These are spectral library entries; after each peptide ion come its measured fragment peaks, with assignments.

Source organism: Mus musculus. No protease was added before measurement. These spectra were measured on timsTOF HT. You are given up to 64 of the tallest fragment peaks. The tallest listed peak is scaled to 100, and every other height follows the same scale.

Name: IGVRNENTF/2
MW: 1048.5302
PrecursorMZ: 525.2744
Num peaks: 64
223.107 14
267.133 19 y2
306.657 5
342.926 4
351.150 5
361.184 5
363.165 7 y3-H2O
381.216 4
386.194 8
392.121 5
392.210 24 b7^2+
411.716 5
412.224 16
419.730 8
420.222 8
426.282 16 b4
428.737 11
429.232 5
433.729 16 b8-H2O^2+
434.724 8
442.734 22 b8^2+
443.732 4
460.214 6 y8-NH3^2+
460.227 9
468.730 6 y8^2+
493.271 9
493.758 7
494.743 6
494.756 6
495.256 6
502.273 5
507.758 13
508.248 5
514.236 5 internal-RNEN
516.267 41 p-H2O^2+
516.287 12
516.762 58 p-NH3^2+
540.322 8 b5
556.285 9
641.371 8 a6
659.059 5
669.370 51 b6
669.399 5
670.330 27
687.352 4
694.373 5
710.361 15
727.381 5
753.366 6
754.367 9
755.419 6 a7
766.383 13 b7-NH3
771.379 10
780.366 8 y6
783.413 100 b7
784.390 7
856.464 12 a8
866.445 8 b8-H2O
867.438 5 b8-NH3
879.428 7 y7
884.462 37 b8
919.428 30 y8-NH3
925.144 6
936.447 24 y8
Certainty: 99%

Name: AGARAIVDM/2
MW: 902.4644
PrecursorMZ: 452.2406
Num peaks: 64
219.082 9
221.145 7
231.072 8
236.115 5
256.670 7
257.167 8
265.083 7 y2
266.093 5
298.152 6
299.607 7
304.163 5
314.398 5
321.675 5
335.085 5
335.114 5
338.129 7
339.214 5
345.094 5
347.208 8
355.196 12
358.254 4
373.217 6
377.064 5
382.587 7
385.047 4
387.111 7
394.209 4
397.163 6
399.247 15 a5
414.157 10
427.240 14 b5
429.213 5
444.196 6
471.258 5
473.248 5
489.261 5
498.228 6
512.321 5
512.333 30 a6
522.281 6
523.300 12 b6-NH3
540.327 70 b6
540.342 6
542.270 5
577.233 6
582.306 5
591.293 5
600.305 5
603.857 6
611.398 45 a7
616.310 7
636.121 4
636.311 5
636.326 5
639.397 74 b7
645.345 7
649.124 8
667.342 5
675.349 9
682.436 10
720.337 5
728.360 5
754.424 100 b8
756.448 6
Certainty: 99%